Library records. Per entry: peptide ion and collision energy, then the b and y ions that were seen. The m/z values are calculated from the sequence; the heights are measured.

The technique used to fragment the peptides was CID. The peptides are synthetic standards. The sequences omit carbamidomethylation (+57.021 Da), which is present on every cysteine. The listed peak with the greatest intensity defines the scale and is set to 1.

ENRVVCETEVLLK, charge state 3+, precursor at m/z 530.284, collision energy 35
187.1441=0.008 "y3 2+"
236.6783=0.009 "y4 2+"
244.0928=0.027 "b2"
250.1348=0.012 "b4 2+"
260.1969=0.231 "y2"
299.6690=0.206 "b5 2+"
301.1996=0.010 "y5 2+"
351.7234=0.179 "y6 2+"
373.2809=0.268 "y3"
379.6843=0.233 "b6 2+"
400.1939=0.039 "b3"
416.2448=0.180 "y7 2+"
444.2056=0.204 "b7 2+"
472.3493=0.409 "y4"
494.7295=0.133 "b8 2+"
496.2601=0.784 "y8 2+"
499.2623=0.144 "b4"
545.7943=0.188 "y9 2+"
559.2507=0.080 "b9 2+"
595.3285=0.043 "y10 2+"
598.3307=0.207 "b5"
601.3920=0.713 "y5"
608.7850=0.069 "b10 2+"
665.3270=0.210 "b11 2+"
673.3790=0.194 "y11 2+"
702.4396=1.000 "y6"
721.8690=0.175 "b12 2+"
730.4005=0.069 "y12 2+"
758.3614=0.203 "b6"
831.4822=0.810 "y7"
887.4040=0.033 "b7"
988.4517=0.009 "b8"
991.5129=0.528 "y8"
1090.5813=0.012 "y9"
1117.4943=0.002 "b9"
1216.5626=0.005 "b10"
1345.7509=0.001 "y11"

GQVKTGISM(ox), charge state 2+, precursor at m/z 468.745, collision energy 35
166.0532=0.166 "y1"
186.0873=0.651 "b2"
207.1290=0.001 "b4 2+"
253.0853=0.531 "y2"
285.1557=0.464 "b3"
286.1635=0.050 "b6 2+"
366.1693=0.044 "y3"
376.2046=0.021 "y7 2+"
386.2216=0.006 "b8 2+"
413.2507=0.102 "b4"
423.1908=0.083 "y4"
440.2339=0.019 "y8 2+"
514.2984=0.073 "b5"
524.2385=0.323 "y5"
571.3198=0.044 "b6"
652.3334=0.979 "y6"
684.4039=0.624 "b7"
751.4019=1.000 "y7"
771.4359=0.268 "b8"

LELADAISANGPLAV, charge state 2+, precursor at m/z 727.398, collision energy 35
243.1339=0.067 "b2"
302.2074=0.015 "y3"
356.2180=0.111 "b3"
399.2602=0.246 "y4"
427.2551=0.230 "b4"
456.2816=0.161 "y5"
542.2820=0.456 "b5"
570.3246=0.206 "y6"
613.3192=1.000 "b6"
641.3617=0.104 "y7"
726.4033=0.002 "b7"
813.4352=0.332 "b8"
841.4778=0.061 "y9"
884.4724=0.428 "b9"
912.5149=0.066 "y10"
998.5153=0.060 "b10"
1027.5419=0.032 "y11"
1055.5367=0.023 "b11"
1098.5790=0.018 "y12"
1152.5895=0.012 "b12"
1211.6631=0.007 "y13"
1265.6736=0.037 "b13"
1336.7107=0.009 "b14"

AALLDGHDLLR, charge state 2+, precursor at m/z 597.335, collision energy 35
175.1190=0.023 "y1"
256.1656=0.224 "b3"
288.2030=0.028 "y2"
327.1901=0.005 "y5 2+"
355.7008=0.044 "y6 2+"
369.2496=0.048 "b4"
397.1956=0.001 "b8 2+"
401.2871=0.162 "y3"
413.2143=0.109 "y7 2+"
453.7376=0.011 "b9 2+"
469.7563=0.490 "y8 2+"
484.2766=0.079 "b5"
510.2797=0.010 "b10 2+"
516.3140=0.164 "y4"
526.2984=0.908 "y9 2+"
541.2980=0.019 "b6"
561.8170=0.179 "y10 2+"
653.3729=0.155 "y5"
678.3569=0.094 "b7"
710.3944=0.617 "y6"
793.3839=0.145 "b8"
825.4213=1.000 "y7"
906.4680=0.066 "b9"
938.5054=0.351 "y8"
1019.5520=0.112 "b10"
1051.5895=0.047 "y9"
1122.6266=0.002 "y10"

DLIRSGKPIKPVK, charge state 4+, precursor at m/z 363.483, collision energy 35
123.5942=0.001 "y2 2+"
147.1128=0.014 "y1"
172.1206=0.037 "y3 2+"
227.8268=0.010 "y6 3+"
229.1183=0.052 "b2"
236.1681=0.002 "y4 2+"
246.1812=0.006 "y2"
249.6554=0.006 "b4 2+"
257.4888=0.001 "b7 3+"
270.5251=0.007 "y7 3+"
289.5323=0.001 "y8 3+"
289.8398=0.001 "b8 3+"
292.7101=0.003 "y5 2+"
293.1714=0.003 "b5 2+"
318.5429=0.004 "y9 3+"
321.6821=0.002 "b6 2+"
327.5344=0.002 "b9 3+"
341.2365=0.050 "y6 2+"
342.2024=0.029 "b3"
343.2340=0.078 "y3"
370.5766=0.048 "y10 3+"
385.7296=0.004 "b7 2+"
402.5837=0.224 "b11 3+"
405.2840=0.001 "y7 2+"
408.2713=1.000 "y11 3+"
434.2560=0.008 "b8 2+"
435.6065=0.014 "b12 3+"
471.3289=0.007 "y4"
477.3108=0.025 "y9 2+"
490.7980=0.019 "b9 2+"
498.3035=0.005 "b4"
554.8455=0.025 "b10 2+"
555.3613=0.029 "y10 2+"
584.4130=0.002 "y5"
585.3355=0.001 "b5"
603.3719=0.001 "b11 2+"
642.3569=0.002 "b6"
652.9061=0.001 "b12 2+"
681.4658=0.008 "y6"
770.4519=0.002 "b7"
866.5822=0.001 "y8"
867.5047=0.001 "b8"
980.5887=0.001 "b9"

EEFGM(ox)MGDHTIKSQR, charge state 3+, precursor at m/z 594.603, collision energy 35
175.1190=0.018 "y1"
259.0925=0.089 "b2"
303.1775=0.010 "y2"
316.1979=0.023 "y5 2+"
366.7218=0.072 "y6 2+"
390.2096=0.069 "y3"
406.1609=0.019 "b3"
435.2512=0.175 "y7 2+"
463.1823=0.016 "b4"
492.7647=0.029 "y8 2+"
518.3045=0.102 "y4"
521.2755=0.391 "y9 2+"
576.2103=0.469 "b10 2+"
586.7957=0.166 "y10 2+"
610.2177=0.006 "b5"
631.3886=0.028 "y5"
660.3134=0.283 "y11 2+"
688.8241=0.854 "y12 2+"
696.7997=0.011 "b12 2+"
732.4363=0.027 "y6"
740.3158=0.019 "b13 2+"
741.2582=0.013 "b6"
762.3583=1.000 "y13 2+"
798.2797=0.010 "b7"
826.8796=0.024 "y14 2+"
869.4952=0.026 "y7"
913.3066=0.022 "b8"
984.5221=0.007 "y8"
1041.5436=0.025 "y9"
1050.3656=0.007 "b9"
1264.4973=0.002 "b11"
1479.6243=0.001 "b13"

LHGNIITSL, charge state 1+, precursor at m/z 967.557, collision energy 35
308.1717=0.011 "b3"
320.1816=0.001 "y3"
422.2146=0.107 "b4"
433.2657=0.029 "y4"
535.2987=0.476 "b5"
546.3497=0.021 "y5"
648.3828=1.000 "b6"
660.3926=0.016 "y6"
717.4141=0.073 "y7"
749.4304=0.581 "b7"
836.4625=0.742 "b8"
854.4730=0.144 "y8"

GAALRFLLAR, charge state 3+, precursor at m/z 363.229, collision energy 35
129.0659=0.054 "b2"
175.1190=0.027 "y1"
180.1237=0.006 "y3 2+"
200.1030=0.017 "b3"
235.1477=0.007 "b5 2+"
236.6657=0.004 "y4 2+"
246.1561=0.022 "y2"
308.6819=0.016 "b6 2+"
310.2000=0.008 "y5 2+"
313.1870=0.005 "b4"
359.2401=0.016 "y3"
388.2505=0.030 "y6 2+"
421.7660=0.025 "b8 2+"
444.7925=0.104 "y7 2+"
457.2845=0.001 "b9 2+"
469.2881=0.025 "b5"
472.3242=0.008 "y4"
480.3111=1.000 "y8 2+"
515.8297=0.002 "y9 2+"
616.3566=0.016 "b6"
619.3926=0.005 "y5"
729.4406=0.005 "b7"
842.5247=0.001 "b8"
913.5618=0.001 "b9"

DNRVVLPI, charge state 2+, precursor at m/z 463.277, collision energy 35
229.1547=0.781 "y2"
230.0771=0.067 "b2"
243.1270=0.001 "b4 2+"
292.6612=0.001 "b5 2+"
342.2387=0.260 "y3"
348.7420=0.002 "y6 2+"
349.2032=0.008 "b6 2+"
386.1783=0.008 "b3"
397.7296=0.216 "b7 2+"
405.7634=0.005 "y7 2+"
441.3072=0.014 "y4"
485.2467=0.021 "b4"
540.3755=0.006 "y5"
584.3151=0.293 "b5"
696.4767=0.007 "y6"
697.3992=1.000 "b6"
794.4519=0.002 "b7"
810.5196=0.001 "y7"

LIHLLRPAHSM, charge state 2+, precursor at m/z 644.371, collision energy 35
227.1754=0.008 "b2"
237.0903=0.020 "y2"
364.2343=0.156 "b3"
374.1493=0.053 "y3"
406.2158=0.027 "y7 2+"
422.2818=0.012 "b7 2+"
445.1864=0.010 "y4"
477.3184=0.132 "b4"
526.3298=0.310 "b9 2+"
531.2873=1.000 "y9 2+"
542.2391=0.227 "y5"
569.8458=0.280 "b10 2+"
587.8293=0.122 "y10 2+"
590.4025=0.171 "b5"
698.3403=0.174 "y6"
746.5035=0.353 "b6"
811.4243=0.360 "y7"
843.5563=0.009 "b7"
914.5934=0.075 "b8"
924.5084=0.285 "y8"
1051.6523=0.050 "b9"
1061.5673=0.044 "y9"
1138.6843=0.011 "b10"
1174.6514=0.002 "y10"